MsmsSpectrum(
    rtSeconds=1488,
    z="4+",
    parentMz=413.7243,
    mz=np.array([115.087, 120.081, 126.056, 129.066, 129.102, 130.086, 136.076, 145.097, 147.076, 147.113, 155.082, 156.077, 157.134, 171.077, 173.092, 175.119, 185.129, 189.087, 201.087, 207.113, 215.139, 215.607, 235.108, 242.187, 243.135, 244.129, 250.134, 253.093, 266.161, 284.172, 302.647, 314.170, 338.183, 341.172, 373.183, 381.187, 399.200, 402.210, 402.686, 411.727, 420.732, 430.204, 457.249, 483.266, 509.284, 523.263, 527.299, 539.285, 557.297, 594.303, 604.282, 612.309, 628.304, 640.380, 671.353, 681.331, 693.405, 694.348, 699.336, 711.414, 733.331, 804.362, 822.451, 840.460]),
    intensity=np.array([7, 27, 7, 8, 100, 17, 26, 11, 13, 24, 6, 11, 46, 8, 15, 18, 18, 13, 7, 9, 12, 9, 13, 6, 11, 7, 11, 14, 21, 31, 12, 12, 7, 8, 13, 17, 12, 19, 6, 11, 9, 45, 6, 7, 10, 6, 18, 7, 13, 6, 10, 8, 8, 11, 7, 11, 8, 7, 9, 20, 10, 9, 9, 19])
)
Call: SERGPTAIEAIKDHK (99%)
Chemical formula: C70H118N22O24; Calculated mass: 1650.8689 Da; Backbone bonds with an ion: 11 of 14; Precursor neutral mass: 1650.868 Da; Residues the ladder does not order: S1-R3, P5-T6
Fragment annotation: 129.102 y1-H2O, 130.086 y1-NH3, 147.113 y1, 189.087 a2, 215.607 b4 2+, 266.161 y2-H2O, 284.172 y2, 314.170 AIE internal, 341.172 b7-H2O 2+, 373.183 b3, 381.187 y3-H2O, 399.200 y3, 402.210 a4, 411.727 y7-H2O 2+, 420.732 y7 2+, 430.204 b4, 509.284 y4-H2O, 527.299 y4, 628.304 b6, 640.380 y5, 681.331 b7-H2O, 693.405 y6-H2O, 699.336 b7, 711.414 y6, 822.451 y7-H2O, 840.460 y7

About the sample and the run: The sample was digested using trypsin. Note that the data were acquired on Q Exactive with HCD fragmentation.